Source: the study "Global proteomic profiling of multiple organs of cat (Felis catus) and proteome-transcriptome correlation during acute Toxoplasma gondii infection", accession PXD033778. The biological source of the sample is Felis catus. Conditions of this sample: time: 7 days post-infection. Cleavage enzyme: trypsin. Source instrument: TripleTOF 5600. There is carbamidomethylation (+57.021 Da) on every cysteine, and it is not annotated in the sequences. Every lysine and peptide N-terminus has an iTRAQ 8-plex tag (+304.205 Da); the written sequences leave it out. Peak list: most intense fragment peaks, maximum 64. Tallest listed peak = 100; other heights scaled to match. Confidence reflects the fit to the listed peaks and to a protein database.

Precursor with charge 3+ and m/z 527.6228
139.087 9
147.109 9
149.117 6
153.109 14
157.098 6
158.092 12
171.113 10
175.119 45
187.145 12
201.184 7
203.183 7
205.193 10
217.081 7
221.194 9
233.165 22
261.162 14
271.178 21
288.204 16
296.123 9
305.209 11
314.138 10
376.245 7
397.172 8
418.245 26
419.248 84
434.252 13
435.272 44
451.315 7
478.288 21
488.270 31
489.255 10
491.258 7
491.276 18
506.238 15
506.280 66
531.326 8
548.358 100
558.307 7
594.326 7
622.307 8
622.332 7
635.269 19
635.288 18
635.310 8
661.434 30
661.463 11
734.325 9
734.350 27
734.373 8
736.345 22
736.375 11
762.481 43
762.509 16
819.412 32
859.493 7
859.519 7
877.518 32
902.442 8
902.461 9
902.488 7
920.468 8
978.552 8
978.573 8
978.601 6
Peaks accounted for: 175.119: y(1) +R, 288.204: y(2) +I, 435.272: y(3) +F, 548.358: y(4) +L, 661.434: y(5) +I, 762.481: y(6) +T, 877.518: y(7) +D, 978.552: y(8) +T, 419.248: b(1) +N, 506.280: b(2) +S, 819.412: b(5) +PTD, 920.468: b(6) +T, 158.092: y(1)-NH3, 271.178: y(2)-NH3, 418.245: y(3)-NH3, 531.326: y(4)-NH3, 859.493: y(7)-H2O, 488.270: b(2)-H2O, 489.255: b(2)-NH3, 902.461: b(6)-H2O, 478.288: a(2), 217.081: int. TD
Peptide matches:
1. NSPTDTILFIR | very high, 99%
PTMs: only the fixed ones | Theoretical neutral mass: 1579.8877 Da | Share of listed intensity explained: 59% | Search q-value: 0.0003 | Protein match: Myosin binding protein C3 (MYBPC3, A0ABI7YZK1) | Organism: Felis catus | Observed mass: 1579.847 Da | Order not fixed by the main ion series: none